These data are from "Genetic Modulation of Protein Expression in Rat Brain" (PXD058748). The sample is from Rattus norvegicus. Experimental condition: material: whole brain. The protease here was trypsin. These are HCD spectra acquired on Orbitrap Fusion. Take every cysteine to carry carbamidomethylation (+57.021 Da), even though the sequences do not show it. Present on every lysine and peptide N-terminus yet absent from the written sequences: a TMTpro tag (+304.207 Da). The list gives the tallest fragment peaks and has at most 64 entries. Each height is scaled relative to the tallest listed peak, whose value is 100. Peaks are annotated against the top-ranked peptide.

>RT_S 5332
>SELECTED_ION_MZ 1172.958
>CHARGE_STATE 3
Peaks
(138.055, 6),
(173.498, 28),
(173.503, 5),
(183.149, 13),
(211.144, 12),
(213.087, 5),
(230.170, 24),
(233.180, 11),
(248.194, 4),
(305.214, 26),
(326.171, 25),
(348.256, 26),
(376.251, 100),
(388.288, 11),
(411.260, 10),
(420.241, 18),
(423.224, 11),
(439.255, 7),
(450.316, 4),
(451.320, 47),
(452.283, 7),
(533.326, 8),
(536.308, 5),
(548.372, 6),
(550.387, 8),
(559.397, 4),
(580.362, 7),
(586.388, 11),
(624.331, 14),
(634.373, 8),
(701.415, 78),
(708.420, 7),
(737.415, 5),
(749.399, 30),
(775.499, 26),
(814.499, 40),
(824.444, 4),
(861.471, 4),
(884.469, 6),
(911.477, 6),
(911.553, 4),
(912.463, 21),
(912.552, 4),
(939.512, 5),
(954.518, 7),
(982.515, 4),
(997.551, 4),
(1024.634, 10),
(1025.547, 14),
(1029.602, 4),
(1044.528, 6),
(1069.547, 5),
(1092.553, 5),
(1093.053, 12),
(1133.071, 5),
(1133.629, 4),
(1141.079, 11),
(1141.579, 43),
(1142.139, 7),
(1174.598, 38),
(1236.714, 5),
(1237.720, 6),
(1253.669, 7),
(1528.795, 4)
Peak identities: y1 451.320, y2 580.362, y3 708.420, y13++ 1092.553, y14++ 1141.079, b1 376.251, b3 586.388, b4 701.415, b5 814.499, b6 911.553, b7 1024.634, b9 1236.714, a1 348.256, PLD internal 326.171, PIPD internal 423.224, PLDI internal 439.255, PLDIP internal 536.308, PPPKDD internal 954.518, tag ion 305.214, b6 iso1 912.552, b9 iso1 1237.720
What it could be:
- APLDIPIPDPPPKDDEMETEQEK [confident]
PTMs: only the fixed ones
Calculated monoisotopic mass: 3515.8527 Da
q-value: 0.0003
Measured neutral mass: 3515.852 Da
Likely also present: FGDLSSASAIM[Oxidation]GNPQVK (2+), giving y2 550.387, b3 624.331, b4 737.415, y4 775.499, b5 824.444, b6 911.477, b7 982.515, b8 1069.547, b10 1253.669